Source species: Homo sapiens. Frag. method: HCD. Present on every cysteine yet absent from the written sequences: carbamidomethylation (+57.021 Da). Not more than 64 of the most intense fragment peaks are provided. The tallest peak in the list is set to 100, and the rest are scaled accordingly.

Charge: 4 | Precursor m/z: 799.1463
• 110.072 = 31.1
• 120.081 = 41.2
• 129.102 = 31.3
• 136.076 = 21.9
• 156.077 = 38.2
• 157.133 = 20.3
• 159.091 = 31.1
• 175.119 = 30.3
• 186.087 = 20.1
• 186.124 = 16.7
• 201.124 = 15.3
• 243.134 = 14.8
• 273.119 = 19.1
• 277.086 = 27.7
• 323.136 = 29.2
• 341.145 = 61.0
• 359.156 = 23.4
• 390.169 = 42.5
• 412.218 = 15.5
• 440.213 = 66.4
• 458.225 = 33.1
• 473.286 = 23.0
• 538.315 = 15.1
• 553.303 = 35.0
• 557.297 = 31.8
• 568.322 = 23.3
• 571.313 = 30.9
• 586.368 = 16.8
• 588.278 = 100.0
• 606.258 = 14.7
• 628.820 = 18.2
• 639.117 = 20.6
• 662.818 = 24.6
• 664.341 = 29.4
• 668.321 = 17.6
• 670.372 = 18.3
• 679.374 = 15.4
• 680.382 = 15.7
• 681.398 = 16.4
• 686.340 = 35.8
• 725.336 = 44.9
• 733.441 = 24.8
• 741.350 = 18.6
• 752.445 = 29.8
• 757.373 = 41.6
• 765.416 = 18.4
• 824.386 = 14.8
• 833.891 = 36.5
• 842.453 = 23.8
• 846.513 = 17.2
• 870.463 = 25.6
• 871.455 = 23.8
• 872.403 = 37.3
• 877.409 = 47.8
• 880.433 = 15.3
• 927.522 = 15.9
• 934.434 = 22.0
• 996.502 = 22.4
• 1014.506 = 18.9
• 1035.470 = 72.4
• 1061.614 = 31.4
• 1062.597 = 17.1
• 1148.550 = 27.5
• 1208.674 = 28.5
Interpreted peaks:
ion	m/z
y1 +H	156.08
y5	588.28
y6 +H	725.34
y7 +F	872.40
y8 +Y	1035.47
y9 +I	1148.55
y12²⁺ +FDA	741.35
y14²⁺ +GQ	833.89
y15²⁺ +S	877.41
b3 +ETQ	359.16
b4 +V	458.23
b5 +L	571.31
b9	1014.51
b3-H2O	341.15
b4-H2O	440.21
b5-H2O	553.30
b9-H2O	996.50
internal GQ	186.09
internal GK	186.12
internal LS	201.12
internal EL	243.13
internal SGQ	273.12
H immonium	110.07
F immonium	120.08
Y immonium	136.08
Possible peptides:
- ETQVLGKEELQALSGQFDAIYFHPSTFH as its M+1 isotope [65%]
- ETQVLGKEELQ(deam)ALSGQFDAIYFHPSTFH [25%]
Either deamidation, or the instrument picked a heavier isotope.
Source protein: Polyamine deacetylase HDAC10 (HDAC10, Q969S8)
Organism: Homo sapiens
Measured neutral mass: 3192.556 Da (M+1 peak)